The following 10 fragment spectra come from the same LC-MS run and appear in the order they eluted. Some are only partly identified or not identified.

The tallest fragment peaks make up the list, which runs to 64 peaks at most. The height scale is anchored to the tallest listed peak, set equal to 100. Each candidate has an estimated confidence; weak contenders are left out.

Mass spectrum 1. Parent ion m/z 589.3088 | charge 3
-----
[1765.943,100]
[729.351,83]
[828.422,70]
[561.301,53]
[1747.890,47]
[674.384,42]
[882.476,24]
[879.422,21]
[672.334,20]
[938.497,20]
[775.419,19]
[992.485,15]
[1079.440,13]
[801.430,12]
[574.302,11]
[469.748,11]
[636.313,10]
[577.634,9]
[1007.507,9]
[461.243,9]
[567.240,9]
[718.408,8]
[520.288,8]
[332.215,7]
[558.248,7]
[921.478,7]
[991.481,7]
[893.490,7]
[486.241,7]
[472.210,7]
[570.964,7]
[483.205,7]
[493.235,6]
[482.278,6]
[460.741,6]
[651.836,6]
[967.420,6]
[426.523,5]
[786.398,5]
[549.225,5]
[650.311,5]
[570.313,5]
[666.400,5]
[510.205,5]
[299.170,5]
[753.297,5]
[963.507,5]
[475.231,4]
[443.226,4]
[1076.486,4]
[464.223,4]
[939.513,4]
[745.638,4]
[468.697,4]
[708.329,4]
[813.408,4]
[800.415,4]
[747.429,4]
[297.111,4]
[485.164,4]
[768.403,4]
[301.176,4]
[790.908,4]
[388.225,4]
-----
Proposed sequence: LRTEGDGVYTLNDK[+57.0215]K
Confidence: very weak, 25%
Also possible: LRTEGDGVYTLND[+57.0215]KK (very weak, 15%); none of these (weak, 60%)
Localization is not certain.
Fragment annotation (best match):
-----
[1765.943,100] "?"
[729.351,83] "b7+"
[828.422,70] "b8+"
[561.301,53] "y4+"
[1747.890,47] "?"
[674.384,42] "y5+"
[882.476,24] "?"
[879.422,21] "?"
[672.334,20] "b6+"
[938.497,20] "y7+"
[775.419,19] "y6+"
[992.485,15] "?"
[1079.440,13] "?"
[801.430,12] "?"
[574.302,11] "?"
[469.748,11] "y7++"
[636.313,10] "?"
[577.634,9] "?"
[1007.507,9] "?"
[461.243,9] "y7-NH3++"
[567.240,9] "?"
[718.408,8] "?"
[520.288,8] "?"
[332.215,7] "?"
[558.248,7] "?"
[921.478,7] "y7-NH3+"
[991.481,7] "b9+"
[893.490,7] "?"
[486.241,7] "?"
[472.210,7] "?"
[570.964,7] "?"
[483.205,7] "?"
[493.235,6] "?"
[482.278,6] "b4-H2O+"
[460.741,6] "y7-H2O++"
[651.836,6] "?"
[967.420,6] "?"
[426.523,5] "?"
[786.398,5] "?"
[549.225,5] "?"
[650.311,5] "?"
[570.313,5] "?"
[666.400,5] "?"
[510.205,5] "?"
[299.170,5] "?"
[753.297,5] "?"
[963.507,5] "?"
[475.231,4] "?"
[443.226,4] "?"
[1076.486,4] "?"
[464.223,4] "?"
[939.513,4] "?"
[745.638,4] "?"
[468.697,4] "?"
[708.329,4] "?"
[813.408,4] "?"
[800.415,4] "?"
[747.429,4] "?"
[297.111,4] "?"
[485.164,4] "?"
[768.403,4] "?"
[301.176,4] "?"
[790.908,4] "?"
[388.225,4] "y6++"
-----

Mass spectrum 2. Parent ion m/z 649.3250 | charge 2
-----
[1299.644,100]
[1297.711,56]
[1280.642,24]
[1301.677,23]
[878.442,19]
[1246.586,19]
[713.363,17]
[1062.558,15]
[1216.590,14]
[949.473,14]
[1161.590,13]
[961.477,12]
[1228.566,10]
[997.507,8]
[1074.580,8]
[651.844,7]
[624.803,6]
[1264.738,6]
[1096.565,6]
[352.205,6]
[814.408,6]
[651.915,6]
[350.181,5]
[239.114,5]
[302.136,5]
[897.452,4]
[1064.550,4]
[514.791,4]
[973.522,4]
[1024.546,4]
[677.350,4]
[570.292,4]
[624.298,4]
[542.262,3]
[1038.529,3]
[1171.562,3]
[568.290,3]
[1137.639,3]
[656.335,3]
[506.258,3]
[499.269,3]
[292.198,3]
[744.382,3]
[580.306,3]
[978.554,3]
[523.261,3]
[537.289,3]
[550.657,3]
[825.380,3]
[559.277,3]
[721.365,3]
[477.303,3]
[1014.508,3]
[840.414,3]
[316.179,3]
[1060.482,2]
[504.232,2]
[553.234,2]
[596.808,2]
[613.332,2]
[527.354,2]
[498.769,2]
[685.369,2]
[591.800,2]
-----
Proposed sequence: not identified

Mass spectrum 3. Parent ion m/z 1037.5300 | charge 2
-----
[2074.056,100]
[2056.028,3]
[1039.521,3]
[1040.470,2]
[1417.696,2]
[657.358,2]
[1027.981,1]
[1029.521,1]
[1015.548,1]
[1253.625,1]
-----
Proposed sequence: [+57.0215]-TAKDALSSVQESQVAQQAR
Confidence: very weak, 20%
Also possible: TAK[+57.0215]DALSSVQESQVAQQAR (very weak, 10%); TAKD[+57.0215]ALSSVQESQVAQQAR (very weak, 5%); none of these (moderate, 65%)
Localization is not certain.
Fragment annotation (best match):
-----
[2074.056,100] "precursor+"
[2056.028,3] "?"
[1039.521,3] "?"
[1040.470,2] "?"
[1417.696,2] "y13+"
[657.358,2] "b6+"
[1027.981,1] "?"
[1029.521,1] "?"
[1015.548,1] "?"
[1253.625,1] "?"
-----

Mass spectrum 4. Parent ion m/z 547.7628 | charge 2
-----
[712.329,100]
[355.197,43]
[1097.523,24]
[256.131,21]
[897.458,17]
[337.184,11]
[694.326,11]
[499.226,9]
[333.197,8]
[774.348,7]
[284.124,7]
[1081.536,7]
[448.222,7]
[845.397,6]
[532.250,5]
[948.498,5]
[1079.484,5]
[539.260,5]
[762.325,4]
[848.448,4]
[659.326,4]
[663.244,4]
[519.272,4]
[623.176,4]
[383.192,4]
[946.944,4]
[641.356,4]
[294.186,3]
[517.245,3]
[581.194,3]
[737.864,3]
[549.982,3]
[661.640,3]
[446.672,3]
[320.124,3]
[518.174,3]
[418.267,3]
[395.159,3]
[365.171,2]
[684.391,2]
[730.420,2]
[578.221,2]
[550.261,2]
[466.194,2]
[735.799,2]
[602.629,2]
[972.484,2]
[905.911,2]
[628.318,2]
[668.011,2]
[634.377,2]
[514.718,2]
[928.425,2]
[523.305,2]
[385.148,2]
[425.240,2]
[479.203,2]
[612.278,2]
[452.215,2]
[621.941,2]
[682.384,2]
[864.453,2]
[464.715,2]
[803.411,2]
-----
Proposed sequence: S[-18.0106]DVVYTDWK
Confidence: weak, 45%
Also possible: SD[-18.0106]VVYTDWK (weak, 40%); none of these (very weak, 15%)
Localization is not certain.
Protein: Alpha-1-acid glycoprotein 1 (ORM1, P02763); Protein positions: 171-179; Protein's organism: Homo sapiens
Fragment annotation (best match):
-----
[712.329,100] "y5+"
[355.197,43] "a4+"
[1097.523,24] "?"
[256.131,21] "a3+"
[897.458,17] "?"
[337.184,11] "?"
[694.326,11] "y5-H2O+"
[499.226,9] "?"
[333.197,8] "y2+"
[774.348,7] "?"
[284.124,7] "b3+"
[1081.536,7] "?"
[448.222,7] "y3+"
[845.397,6] "?"
[532.250,5] "y4-NH3+"
[948.498,5] "?"
[1079.484,5] "?"
[539.260,5] "?"
[762.325,4] "b7+"
[848.448,4] "?"
[659.326,4] "?"
[663.244,4] "?"
[519.272,4] "?"
[623.176,4] "?"
[383.192,4] "b4+"
[946.944,4] "?"
[641.356,4] "?"
[294.186,3] "?"
[517.245,3] "?"
[581.194,3] "?"
[737.864,3] "?"
[549.982,3] "?"
[661.640,3] "?"
[446.672,3] "?"
[320.124,3] "?"
[518.174,3] "?"
[418.267,3] "?"
[395.159,3] "?"
[365.171,2] "?"
[684.391,2] "?"
[730.420,2] "?"
[578.221,2] "?"
[550.261,2] "?"
[466.194,2] "?"
[735.799,2] "?"
[602.629,2] "?"
[972.484,2] "?"
[905.911,2] "?"
[628.318,2] "?"
[668.011,2] "?"
[634.377,2] "?"
[514.718,2] "?"
[928.425,2] "?"
[523.305,2] "?"
[385.148,2] "?"
[425.240,2] "?"
[479.203,2] "?"
[612.278,2] "?"
[452.215,2] "?"
[621.941,2] "?"
[682.384,2] "?"
[864.453,2] "?"
[464.715,2] "?"
[803.411,2] "?"
-----

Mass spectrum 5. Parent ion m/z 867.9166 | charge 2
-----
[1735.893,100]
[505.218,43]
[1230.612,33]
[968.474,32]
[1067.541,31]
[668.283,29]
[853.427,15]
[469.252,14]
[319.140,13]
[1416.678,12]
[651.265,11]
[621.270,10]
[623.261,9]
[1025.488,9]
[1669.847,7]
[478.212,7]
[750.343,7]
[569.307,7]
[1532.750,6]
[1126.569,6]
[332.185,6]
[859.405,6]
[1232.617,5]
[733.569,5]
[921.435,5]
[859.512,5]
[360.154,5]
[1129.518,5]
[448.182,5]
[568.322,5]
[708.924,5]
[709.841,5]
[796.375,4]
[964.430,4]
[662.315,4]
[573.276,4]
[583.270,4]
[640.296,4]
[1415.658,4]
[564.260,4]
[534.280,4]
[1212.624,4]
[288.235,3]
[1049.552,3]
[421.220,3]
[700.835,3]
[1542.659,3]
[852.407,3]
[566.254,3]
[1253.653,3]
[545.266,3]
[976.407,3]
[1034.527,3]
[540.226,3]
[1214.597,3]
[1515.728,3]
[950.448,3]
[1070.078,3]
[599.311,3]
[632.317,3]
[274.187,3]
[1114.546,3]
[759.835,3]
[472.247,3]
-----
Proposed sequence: [+57.0215]-FNWYVDGVEVHNAK
Confidence: weak, 40%
Also possible: none of these (weak, 60%)
Fragment annotation:
-----
[1735.893,100] "?"
[505.218,43] "b3+"
[1230.612,33] "y11+"
[968.474,32] "y9+"
[1067.541,31] "y10+"
[668.283,29] "b4+"
[853.427,15] "?"
[469.252,14] "y4+"
[319.140,13] "b2+"
[1416.678,12] "y12+"
[651.265,11] "b4-NH3+"
[621.270,10] "?"
[623.261,9] "?"
[1025.488,9] "?"
[1669.847,7] "?"
[478.212,7] "?"
[750.343,7] "b12-H2O++"
[569.307,7] "?"
[1532.750,6] "?"
[1126.569,6] "?"
[332.185,6] "?"
[859.405,6] "precursor-NH3++"
[1232.617,5] "?"
[733.569,5] "?"
[921.435,5] "?"
[859.512,5] "?"
[360.154,5] "?"
[1129.518,5] "?"
[448.182,5] "?"
[568.322,5] "y5+"
[708.924,5] "?"
[709.841,5] "?"
[796.375,4] "?"
[964.430,4] "?"
[662.315,4] "?"
[573.276,4] "?"
[583.270,4] "?"
[640.296,4] "?"
[1415.658,4] "?"
[564.260,4] "?"
[534.280,4] "y10++"
[1212.624,4] "y11-H2O+"
[288.235,3] "?"
[1049.552,3] "y10-H2O+"
[421.220,3] "?"
[700.835,3] "?"
[1542.659,3] "?"
[852.407,3] "?"
[566.254,3] "?"
[1253.653,3] "?"
[545.266,3] "?"
[976.407,3] "?"
[1034.527,3] "?"
[540.226,3] "?"
[1214.597,3] "?"
[1515.728,3] "?"
[950.448,3] "?"
[1070.078,3] "?"
[599.311,3] "?"
[632.317,3] "?"
[274.187,3] "?"
[1114.546,3] "?"
[759.835,3] "?"
[472.247,3] "?"
-----

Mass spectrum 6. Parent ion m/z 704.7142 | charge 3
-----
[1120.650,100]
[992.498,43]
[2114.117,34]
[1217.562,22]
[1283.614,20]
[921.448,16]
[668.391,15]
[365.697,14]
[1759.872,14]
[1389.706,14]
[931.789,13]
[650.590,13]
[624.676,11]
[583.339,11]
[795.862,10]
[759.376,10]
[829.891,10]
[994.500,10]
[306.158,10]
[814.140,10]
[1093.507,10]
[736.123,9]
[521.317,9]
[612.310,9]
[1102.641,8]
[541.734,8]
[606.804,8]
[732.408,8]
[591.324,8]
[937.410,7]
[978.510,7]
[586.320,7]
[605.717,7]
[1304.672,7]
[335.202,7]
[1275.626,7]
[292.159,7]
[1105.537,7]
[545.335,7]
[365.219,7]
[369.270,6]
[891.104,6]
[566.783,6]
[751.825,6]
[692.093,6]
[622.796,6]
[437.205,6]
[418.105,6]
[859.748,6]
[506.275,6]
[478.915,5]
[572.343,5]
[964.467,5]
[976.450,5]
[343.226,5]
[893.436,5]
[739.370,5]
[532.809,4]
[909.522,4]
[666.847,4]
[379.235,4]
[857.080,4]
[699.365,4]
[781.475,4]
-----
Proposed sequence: RH[+57.0215]PYFYAPELLFFAKR
Confidence: very weak, 20%
Also possible: [+57.0215]-RHPYFYAPELLFFAKR (very weak, 20%); none of these (weak, 60%)
Localization is not certain.
Fragment annotation (best match):
-----
[1120.650,100] "y9+"
[992.498,43] "?"
[2114.117,34] "?"
[1217.562,22] "?"
[1283.614,20] "?"
[921.448,16] "b6+"
[668.391,15] "y5+"
[365.697,14] "?"
[1759.872,14] "?"
[1389.706,14] "?"
[931.789,13] "?"
[650.590,13] "?"
[624.676,11] "?"
[583.339,11] "?"
[795.862,10] "?"
[759.376,10] "?"
[829.891,10] "?"
[994.500,10] "?"
[306.158,10] "b4++"
[814.140,10] "?"
[1093.507,10] "?"
[736.123,9] "?"
[521.317,9] "y4+"
[612.310,9] "?"
[1102.641,8] "y9-H2O+"
[541.734,8] "?"
[606.804,8] "?"
[732.408,8] "?"
[591.324,8] "?"
[937.410,7] "?"
[978.510,7] "y15++"
[586.320,7] "?"
[605.717,7] "?"
[1304.672,7] "?"
[335.202,7] "?"
[1275.626,7] "?"
[292.159,7] "?"
[1105.537,7] "?"
[545.335,7] "?"
[365.219,7] "?"
[369.270,6] "?"
[891.104,6] "?"
[566.783,6] "?"
[751.825,6] "?"
[692.093,6] "?"
[622.796,6] "?"
[437.205,6] "?"
[418.105,6] "?"
[859.748,6] "?"
[506.275,6] "?"
[478.915,5] "?"
[572.343,5] "?"
[964.467,5] "?"
[976.450,5] "?"
[343.226,5] "?"
[893.436,5] "?"
[739.370,5] "?"
[532.809,4] "?"
[909.522,4] "?"
[666.847,4] "?"
[379.235,4] "?"
[857.080,4] "?"
[699.365,4] "?"
[781.475,4] "y6+"
-----

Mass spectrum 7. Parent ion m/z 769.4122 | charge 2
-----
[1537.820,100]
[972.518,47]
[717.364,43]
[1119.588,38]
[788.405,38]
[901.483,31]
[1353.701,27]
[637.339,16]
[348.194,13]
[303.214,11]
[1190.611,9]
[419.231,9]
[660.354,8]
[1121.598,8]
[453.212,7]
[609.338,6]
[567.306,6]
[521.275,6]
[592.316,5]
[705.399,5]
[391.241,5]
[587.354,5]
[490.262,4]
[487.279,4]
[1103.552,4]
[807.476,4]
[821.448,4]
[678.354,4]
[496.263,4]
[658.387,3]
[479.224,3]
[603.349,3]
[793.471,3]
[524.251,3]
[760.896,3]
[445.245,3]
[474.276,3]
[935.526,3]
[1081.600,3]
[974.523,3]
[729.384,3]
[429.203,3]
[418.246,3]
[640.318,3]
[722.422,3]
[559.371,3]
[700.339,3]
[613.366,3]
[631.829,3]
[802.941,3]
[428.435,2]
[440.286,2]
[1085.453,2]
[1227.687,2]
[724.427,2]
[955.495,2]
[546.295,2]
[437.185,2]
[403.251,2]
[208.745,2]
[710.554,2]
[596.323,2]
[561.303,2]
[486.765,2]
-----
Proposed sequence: LAYAFALAGNQDKR
Confidence: very strong, 99%
Also possible: none found
Theoretical neutral mass: 1536.8049 Da; Backbone bonds with an ion: 11 of 13; Protein: Alpha-2-macroglobulin (A2M, P01023); Protein positions: 1150-1163; Protein's organism: Homo sapiens; Residues the ladder does not order: L1-A2, K13-R14
Fragment annotation:
-----
[1537.820,100] "precursor+"
[972.518,47] "y9+"
[717.364,43] "y6+"
[1119.588,38] "y10+"
[788.405,38] "y7+"
[901.483,31] "y8+"
[1353.701,27] "y12+"
[637.339,16] "b6+"
[348.194,13] "b3+"
[303.214,11] "y2+"
[1190.611,9] "y11+"
[419.231,9] "b4+"
[660.354,8] "y5+"
[1121.598,8] "?"
[453.212,7] "internal-AYAF"
[609.338,6] "a6+"
[567.306,6] "?"
[521.275,6] "?"
[592.316,5] "?"
[705.399,5] "?"
[391.241,5] "?"
[587.354,5] "?"
[490.262,4] "?"
[487.279,4] "?"
[1103.552,4] "b11-NH3+"
[807.476,4] "?"
[821.448,4] "b8+"
[678.354,4] "?"
[496.263,4] "?"
[658.387,3] "?"
[479.224,3] "?"
[603.349,3] "?"
[793.471,3] "?"
[524.251,3] "?"
[760.896,3] "precursor-NH3++"
[445.245,3] "?"
[474.276,3] "?"
[935.526,3] "?"
[1081.600,3] "?"
[974.523,3] "b10-H2O+"
[729.384,3] "?"
[429.203,3] "?"
[418.246,3] "y3+"
[640.318,3] "?"
[722.422,3] "?"
[559.371,3] "?"
[700.339,3] "y6-NH3+"
[613.366,3] "?"
[631.829,3] "?"
[802.941,3] "?"
[428.435,2] "?"
[440.286,2] "?"
[1085.453,2] "?"
[1227.687,2] "?"
[724.427,2] "?"
[955.495,2] "y9-NH3+"
[546.295,2] "y4+"
[437.185,2] "?"
[403.251,2] "?"
[208.745,2] "?"
[710.554,2] "?"
[596.323,2] "?"
[561.303,2] "?"
[486.765,2] "y9++"
-----

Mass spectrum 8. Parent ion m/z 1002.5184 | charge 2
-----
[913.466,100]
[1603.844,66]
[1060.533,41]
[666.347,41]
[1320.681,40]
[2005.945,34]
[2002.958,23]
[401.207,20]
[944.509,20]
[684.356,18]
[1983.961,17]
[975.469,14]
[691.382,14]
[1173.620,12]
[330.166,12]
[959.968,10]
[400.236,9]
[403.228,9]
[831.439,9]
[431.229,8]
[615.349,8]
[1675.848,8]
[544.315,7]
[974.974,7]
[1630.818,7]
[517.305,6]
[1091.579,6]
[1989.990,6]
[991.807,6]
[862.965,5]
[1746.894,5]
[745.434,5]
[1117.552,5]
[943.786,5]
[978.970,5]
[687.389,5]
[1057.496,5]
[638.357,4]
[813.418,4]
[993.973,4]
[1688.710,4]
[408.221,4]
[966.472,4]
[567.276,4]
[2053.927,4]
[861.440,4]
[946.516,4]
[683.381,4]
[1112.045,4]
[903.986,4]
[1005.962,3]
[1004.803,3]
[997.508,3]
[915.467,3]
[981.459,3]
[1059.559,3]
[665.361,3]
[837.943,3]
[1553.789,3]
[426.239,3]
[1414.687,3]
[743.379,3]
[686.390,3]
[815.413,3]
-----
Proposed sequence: no reliable match

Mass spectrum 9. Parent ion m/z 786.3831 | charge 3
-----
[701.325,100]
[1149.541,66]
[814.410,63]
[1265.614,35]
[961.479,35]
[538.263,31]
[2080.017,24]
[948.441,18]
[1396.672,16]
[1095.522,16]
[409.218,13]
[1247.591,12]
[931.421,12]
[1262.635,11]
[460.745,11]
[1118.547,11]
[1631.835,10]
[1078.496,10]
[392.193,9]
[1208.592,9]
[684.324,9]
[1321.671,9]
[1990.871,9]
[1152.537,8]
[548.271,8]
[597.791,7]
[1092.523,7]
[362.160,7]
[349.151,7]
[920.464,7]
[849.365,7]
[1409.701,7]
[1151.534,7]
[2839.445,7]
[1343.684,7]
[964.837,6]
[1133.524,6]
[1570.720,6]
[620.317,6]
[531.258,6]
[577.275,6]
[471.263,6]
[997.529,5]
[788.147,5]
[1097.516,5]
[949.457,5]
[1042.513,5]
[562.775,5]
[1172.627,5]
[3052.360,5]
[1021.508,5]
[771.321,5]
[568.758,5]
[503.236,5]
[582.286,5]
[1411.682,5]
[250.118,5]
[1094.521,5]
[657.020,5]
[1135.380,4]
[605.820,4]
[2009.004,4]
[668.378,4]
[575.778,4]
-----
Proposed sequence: NYAEAK[+57.0215]DVFLGMFLYEYAR
Confidence: weak, 40%
Also possible: NYAEAKD[+57.0215]VFLGMFLYEYAR (very weak, 20%); NYAE[+57.0215]AKDVFLGMFLYEYAR (very weak, 15%); none of these (very weak, 25%)
Localization is not certain.
Fragment annotation (best match):
-----
[701.325,100] "y5+"
[1149.541,66] "y9+"
[814.410,63] "y6+"
[1265.614,35] "b11+"
[961.479,35] "y7+"
[538.263,31] "y4+"
[2080.017,24] "y17+"
[948.441,18] "b8+"
[1396.672,16] "b12+"
[1095.522,16] "b9+"
[409.218,13] "y3+"
[1247.591,12] "b11-H2O+"
[931.421,12] "b8-NH3+"
[1262.635,11] "y10+"
[460.745,11] "?"
[1118.547,11] "?"
[1631.835,10] "?"
[1078.496,10] "b9-NH3+"
[392.193,9] "y3-NH3+"
[1208.592,9] "b10+"
[684.324,9] "?"
[1321.671,9] "?"
[1990.871,9] "?"
[1152.537,8] "?"
[548.271,8] "?"
[597.791,7] "?"
[1092.523,7] "y8+"
[362.160,7] "?"
[349.151,7] "b3+"
[920.464,7] "?"
[849.365,7] "b7+"
[1409.701,7] "y11+"
[1151.534,7] "?"
[2839.445,7] "?"
[1343.684,7] "?"
[964.837,6] "?"
[1133.524,6] "?"
[1570.720,6] "?"
[620.317,6] "?"
[531.258,6] "?"
[577.275,6] "?"
[471.263,6] "?"
[997.529,5] "?"
[788.147,5] "?"
[1097.516,5] "?"
[949.457,5] "?"
[1042.513,5] "?"
[562.775,5] "?"
[1172.627,5] "?"
[3052.360,5] "?"
[1021.508,5] "?"
[771.321,5] "?"
[568.758,5] "?"
[503.236,5] "?"
[582.286,5] "?"
[1411.682,5] "?"
[250.118,5] "a2+"
[1094.521,5] "?"
[657.020,5] "?"
[1135.380,4] "?"
[605.820,4] "?"
[2009.004,4] "y16+"
[668.378,4] "?"
[575.778,4] "?"
-----

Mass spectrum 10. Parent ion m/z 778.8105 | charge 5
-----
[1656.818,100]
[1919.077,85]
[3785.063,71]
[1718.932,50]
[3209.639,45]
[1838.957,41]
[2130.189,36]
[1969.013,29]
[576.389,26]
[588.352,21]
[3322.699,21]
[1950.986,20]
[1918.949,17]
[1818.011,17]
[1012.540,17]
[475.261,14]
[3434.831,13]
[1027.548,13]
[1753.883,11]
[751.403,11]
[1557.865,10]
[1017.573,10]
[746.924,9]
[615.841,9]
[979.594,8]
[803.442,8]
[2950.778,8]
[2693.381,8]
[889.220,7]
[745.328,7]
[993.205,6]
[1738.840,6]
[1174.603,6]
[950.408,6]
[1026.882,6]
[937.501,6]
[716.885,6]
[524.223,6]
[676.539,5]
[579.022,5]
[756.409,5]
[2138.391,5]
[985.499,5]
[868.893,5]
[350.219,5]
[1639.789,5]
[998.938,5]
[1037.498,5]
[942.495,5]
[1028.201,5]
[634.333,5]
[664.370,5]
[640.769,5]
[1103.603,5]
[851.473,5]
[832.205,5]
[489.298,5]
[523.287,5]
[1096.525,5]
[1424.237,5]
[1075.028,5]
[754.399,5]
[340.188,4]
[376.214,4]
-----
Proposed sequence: HVIILMTDGLHNMGGD[+57.0215]PITVIDEIRDLLYIGKDR
Confidence: very weak, 15%
Also possible: HVIILMTDGLHNM[+57.0215]GGDPITVIDEIRDLLYIGKDR (very weak, 10%); HVIILMTDGLH[+57.0215]NMGGDPITVIDEIRDLLYIGKDR (very weak, 5%); none of these (moderate, 70%)
Localization is not certain.
Fragment annotation (best match):
-----
[1656.818,100] "?"
[1919.077,85] "y16+"
[3785.063,71] "?"
[1718.932,50] "y14+"
[3209.639,45] "?"
[1838.957,41] "?"
[2130.189,36] "?"
[1969.013,29] "?"
[576.389,26] "b5+"
[588.352,21] "y5+"
[3322.699,21] "?"
[1950.986,20] "?"
[1918.949,17] "?"
[1818.011,17] "y15+"
[1012.540,17] "?"
[475.261,14] "y4+"
[3434.831,13] "?"
[1027.548,13] "?"
[1753.883,11] "?"
[751.403,11] "y6+"
[1557.865,10] "?"
[1017.573,10] "?"
[746.924,9] "?"
[615.841,9] "b11++"
[979.594,8] "?"
[803.442,8] "y13++"
[2950.778,8] "?"
[2693.381,8] "?"
[889.220,7] "?"
[745.328,7] "?"
[993.205,6] "?"
[1738.840,6] "?"
[1174.603,6] "?"
[950.408,6] "?"
[1026.882,6] "?"
[937.501,6] "?"
[716.885,6] "?"
[524.223,6] "?"
[676.539,5] "?"
[579.022,5] "?"
[756.409,5] "?"
[2138.391,5] "?"
[985.499,5] "?"
[868.893,5] "?"
[350.219,5] "b3+"
[1639.789,5] "?"
[998.938,5] "?"
[1037.498,5] "?"
[942.495,5] "?"
[1028.201,5] "y27+++"
[634.333,5] "?"
[664.370,5] "?"
[640.769,5] "?"
[1103.603,5] "?"
[851.473,5] "y14-NH3++"
[832.205,5] "?"
[489.298,5] "y8++"
[523.287,5] "?"
[1096.525,5] "?"
[1424.237,5] "?"
[1075.028,5] "?"
[754.399,5] "?"
[340.188,4] "?"
[376.214,4] "y6++"
-----

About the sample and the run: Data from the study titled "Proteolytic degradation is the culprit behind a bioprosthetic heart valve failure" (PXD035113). This sample is of Homo sapiens origin. The peptides come from proteins digested with trypsin. The peptides were measured on maXis.